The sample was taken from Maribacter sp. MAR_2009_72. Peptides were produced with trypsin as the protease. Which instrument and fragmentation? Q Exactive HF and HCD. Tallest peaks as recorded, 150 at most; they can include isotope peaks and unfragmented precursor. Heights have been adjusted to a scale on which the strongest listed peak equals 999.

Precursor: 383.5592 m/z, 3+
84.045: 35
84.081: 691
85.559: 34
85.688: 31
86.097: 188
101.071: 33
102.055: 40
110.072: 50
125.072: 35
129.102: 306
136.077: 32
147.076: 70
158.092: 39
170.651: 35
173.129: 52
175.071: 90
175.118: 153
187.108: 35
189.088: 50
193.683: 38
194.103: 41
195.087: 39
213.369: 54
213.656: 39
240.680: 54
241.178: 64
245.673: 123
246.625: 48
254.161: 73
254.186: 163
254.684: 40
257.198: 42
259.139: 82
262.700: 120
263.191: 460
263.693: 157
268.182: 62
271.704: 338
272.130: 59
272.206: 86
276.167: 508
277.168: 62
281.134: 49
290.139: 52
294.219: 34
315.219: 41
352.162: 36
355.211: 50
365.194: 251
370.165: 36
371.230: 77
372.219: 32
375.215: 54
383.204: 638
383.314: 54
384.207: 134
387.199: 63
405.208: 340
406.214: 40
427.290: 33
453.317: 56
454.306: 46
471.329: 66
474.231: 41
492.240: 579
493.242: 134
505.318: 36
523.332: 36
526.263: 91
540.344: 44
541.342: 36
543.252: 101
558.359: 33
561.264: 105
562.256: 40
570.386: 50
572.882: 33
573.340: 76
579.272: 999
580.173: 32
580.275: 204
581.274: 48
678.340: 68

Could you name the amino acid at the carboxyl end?
Arginine, i.e. R.

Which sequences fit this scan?
KKLTVSSETR
Confidence in the match: 0.99

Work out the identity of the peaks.
84.045 E-H2O immonium, 84.081 K-NH3 immonium, 86.097 L/I immonium, 102.055 E immonium, 129.102 b2^2, 147.076 internal-SS-CO, 158.092 y1-NH3, 175.071 internal-SS, 175.118 y1, 187.108 internal-VS, 194.103 y3-H2O^2, 246.625 y4^2, 257.198 b2, 259.139 y2-NH3, 276.167 y2, 277.168 y2 isotope, 281.134 y5-H2O^2, 290.139 y5^2, 387.199 y3-H2O, 405.208 y3, 406.214 y3 isotope, 453.317 b4-H2O, 454.306 b4-NH3, 471.329 b4, 474.231 y4-H2O, 492.240 y4, 493.242 y4 isotope, 561.264 y5-H2O, 579.272 y5, 580.275 y5 isotope, 581.274 y5 2nd isotope, 678.340 y6

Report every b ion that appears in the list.
b2 and b4.